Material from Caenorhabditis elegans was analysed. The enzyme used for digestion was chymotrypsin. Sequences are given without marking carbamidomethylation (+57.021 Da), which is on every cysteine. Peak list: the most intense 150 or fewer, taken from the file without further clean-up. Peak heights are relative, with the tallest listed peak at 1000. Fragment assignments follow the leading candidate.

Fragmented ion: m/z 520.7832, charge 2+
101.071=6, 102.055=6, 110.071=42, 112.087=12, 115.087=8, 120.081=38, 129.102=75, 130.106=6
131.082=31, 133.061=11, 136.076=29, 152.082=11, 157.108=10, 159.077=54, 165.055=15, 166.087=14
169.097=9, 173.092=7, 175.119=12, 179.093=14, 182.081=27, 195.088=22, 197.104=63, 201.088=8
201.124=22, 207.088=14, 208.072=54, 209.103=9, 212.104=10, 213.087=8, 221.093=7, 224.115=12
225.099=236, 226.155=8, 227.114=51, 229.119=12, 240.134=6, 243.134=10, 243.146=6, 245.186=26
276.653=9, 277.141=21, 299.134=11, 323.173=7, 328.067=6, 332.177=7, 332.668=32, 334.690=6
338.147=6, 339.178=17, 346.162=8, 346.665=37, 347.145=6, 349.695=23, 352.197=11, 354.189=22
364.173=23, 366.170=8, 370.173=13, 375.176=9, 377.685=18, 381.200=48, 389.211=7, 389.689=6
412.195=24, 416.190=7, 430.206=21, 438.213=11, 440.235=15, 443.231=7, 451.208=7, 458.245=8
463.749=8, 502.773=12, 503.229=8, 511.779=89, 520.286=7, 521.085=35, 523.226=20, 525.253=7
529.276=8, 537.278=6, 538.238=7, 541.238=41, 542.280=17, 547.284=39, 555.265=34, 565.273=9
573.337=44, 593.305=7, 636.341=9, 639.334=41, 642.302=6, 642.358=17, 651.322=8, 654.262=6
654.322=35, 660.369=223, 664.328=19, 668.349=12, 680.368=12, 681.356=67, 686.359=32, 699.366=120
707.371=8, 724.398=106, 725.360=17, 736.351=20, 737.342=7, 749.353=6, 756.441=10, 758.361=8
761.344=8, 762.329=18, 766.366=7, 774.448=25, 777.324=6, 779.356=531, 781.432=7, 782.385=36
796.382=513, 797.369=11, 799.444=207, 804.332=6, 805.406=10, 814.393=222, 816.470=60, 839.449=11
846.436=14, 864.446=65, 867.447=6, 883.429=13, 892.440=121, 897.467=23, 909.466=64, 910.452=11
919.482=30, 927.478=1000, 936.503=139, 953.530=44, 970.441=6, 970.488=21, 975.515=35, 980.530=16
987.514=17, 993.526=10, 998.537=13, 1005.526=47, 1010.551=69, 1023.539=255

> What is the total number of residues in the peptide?
Residues: 9.

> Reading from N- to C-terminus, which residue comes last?
Leucine or isoleucine, symbol L/I.

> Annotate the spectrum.
Imm-H	110.071
Imm-R-NH3	112.087
a_2+	197.104
int(DL-CO)	201.124
b_2-H2O+	207.088
b_2+	225.099
int(DL)	229.119
y_2+	245.186
b_6-H2O++	332.177
b_6-NH3++	332.668
b_3-NH3+	364.173
b_3+	381.200
b_7-H2O++	389.689
int(SGRD)	416.190
b_4-NH3+	451.208
p-H2O++	511.779
b_5+	525.253
y_5+	573.337
y_6-H2O+	642.358
y_6+	660.369
b_6-NH3+	664.328
b_6+	681.356
b_7-NH3+	779.356
b_7+	796.382
y_7-NH3+	799.444
y_7+	816.470
b_8-NH3+	892.440
b_8+	909.466
y_8-NH3+	936.503
y_8+	953.530

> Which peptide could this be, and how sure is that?
#1 SHRSGRDLL, probability 0.99

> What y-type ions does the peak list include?
y2, y5, y6, y7 and y8.

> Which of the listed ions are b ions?
b2, b3, b5, b6, b7 and b8.